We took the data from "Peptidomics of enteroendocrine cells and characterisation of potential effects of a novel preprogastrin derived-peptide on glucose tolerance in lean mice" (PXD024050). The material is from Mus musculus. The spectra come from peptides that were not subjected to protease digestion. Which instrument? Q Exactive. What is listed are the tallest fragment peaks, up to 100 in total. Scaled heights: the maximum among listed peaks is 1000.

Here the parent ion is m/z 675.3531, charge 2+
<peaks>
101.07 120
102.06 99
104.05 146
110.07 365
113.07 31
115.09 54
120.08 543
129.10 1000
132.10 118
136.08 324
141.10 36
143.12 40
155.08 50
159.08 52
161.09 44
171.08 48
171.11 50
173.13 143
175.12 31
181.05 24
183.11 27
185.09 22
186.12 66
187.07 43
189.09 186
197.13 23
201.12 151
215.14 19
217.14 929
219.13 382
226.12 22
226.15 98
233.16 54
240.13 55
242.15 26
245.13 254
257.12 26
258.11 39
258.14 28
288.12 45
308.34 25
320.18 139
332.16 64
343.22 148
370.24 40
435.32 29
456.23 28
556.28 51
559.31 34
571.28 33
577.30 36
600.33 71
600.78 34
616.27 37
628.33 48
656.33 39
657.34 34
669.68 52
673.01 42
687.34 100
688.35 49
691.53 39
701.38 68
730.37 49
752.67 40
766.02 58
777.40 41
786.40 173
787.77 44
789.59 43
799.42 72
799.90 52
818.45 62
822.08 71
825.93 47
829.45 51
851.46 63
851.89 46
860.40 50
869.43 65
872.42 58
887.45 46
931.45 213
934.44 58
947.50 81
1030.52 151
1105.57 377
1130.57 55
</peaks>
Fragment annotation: 132.10 y1; 219.13 y2; 320.18 y3; 818.45 y8; 947.50 y9; 1105.57 y11; 245.13 b2; 332.16 b3; 860.40 b8; 931.45 b9; 1030.52 b10; 201.12 y2-H2O; 217.14 a2; 242.15 int(AAV); 288.12 int(SAE); 370.24 int(KAAV); 102.06 imm(E); 104.05 imm(M)
Leading candidate: MLSAEEKAAVTSL
Confidence: very high
Chemical formula: C57H100N14O21S
Calculated mass: 1348.6908 Da
Precursor mass error: +0.6 ppm
Intensity explained: 36%
From protein: Hemoglobin fetal subunit beta (P02081)
Species: Bos taurus
Measured neutral mass: 1348.692 Da